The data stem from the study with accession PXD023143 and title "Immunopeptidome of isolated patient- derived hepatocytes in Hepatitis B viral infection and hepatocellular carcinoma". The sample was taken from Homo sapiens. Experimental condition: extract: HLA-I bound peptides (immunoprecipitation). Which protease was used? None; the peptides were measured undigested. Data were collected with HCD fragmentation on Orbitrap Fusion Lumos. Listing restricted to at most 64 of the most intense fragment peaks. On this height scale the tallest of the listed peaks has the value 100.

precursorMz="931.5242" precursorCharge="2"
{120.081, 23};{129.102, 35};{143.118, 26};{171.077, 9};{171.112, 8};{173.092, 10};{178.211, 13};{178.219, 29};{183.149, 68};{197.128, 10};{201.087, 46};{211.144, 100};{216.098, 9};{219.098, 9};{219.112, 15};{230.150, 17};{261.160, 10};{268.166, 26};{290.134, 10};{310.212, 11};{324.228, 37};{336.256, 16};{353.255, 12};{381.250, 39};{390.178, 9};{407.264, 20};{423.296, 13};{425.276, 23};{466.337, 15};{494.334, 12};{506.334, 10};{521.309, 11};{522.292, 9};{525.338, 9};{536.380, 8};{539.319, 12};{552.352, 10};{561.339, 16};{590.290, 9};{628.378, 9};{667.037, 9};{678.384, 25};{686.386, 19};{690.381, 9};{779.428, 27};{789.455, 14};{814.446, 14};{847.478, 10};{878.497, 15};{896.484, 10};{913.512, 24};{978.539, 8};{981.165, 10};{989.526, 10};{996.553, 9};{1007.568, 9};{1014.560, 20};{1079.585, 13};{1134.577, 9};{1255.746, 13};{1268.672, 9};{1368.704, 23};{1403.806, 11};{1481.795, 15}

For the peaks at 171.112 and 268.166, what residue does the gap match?
The spacing comes out at 97.054. That corresponds to proline (P), residue mass 97.053.

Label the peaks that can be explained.
120.08 is imm. F, 143.12 is a2, 171.11 is b2, 201.09 is y2-H2O, 219.10 is y2, 268.17 is b3, 290.13 is y3, 324.23 is internal IPL, 353.26 is a4, 381.25 is b4, 390.18 is internal NFQ, 425.28 is internal PLLT, 466.34 is a5, 494.33 is b5, 539.32 is internal PLLTN, 678.38 is y6, 686.39 is internal PLLTNF, 779.43 is y7, 878.50 is y8, 989.53 is y9-NH3, 1368.70 is y12, 1481.80 is y13

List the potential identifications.
- GIPLLTNFQVTKLFAEA (0.99)

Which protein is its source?
Carbamoyl-phosphate synthase [ammonia], mitochondrial (CPS1, P31327), residues 1460 to 1476.

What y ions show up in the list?
y2, y3, y6, y7, y8, y12 and y13.

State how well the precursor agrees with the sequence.
The error is -0.6 ppm relative to the theoretical m/z of 931.5247.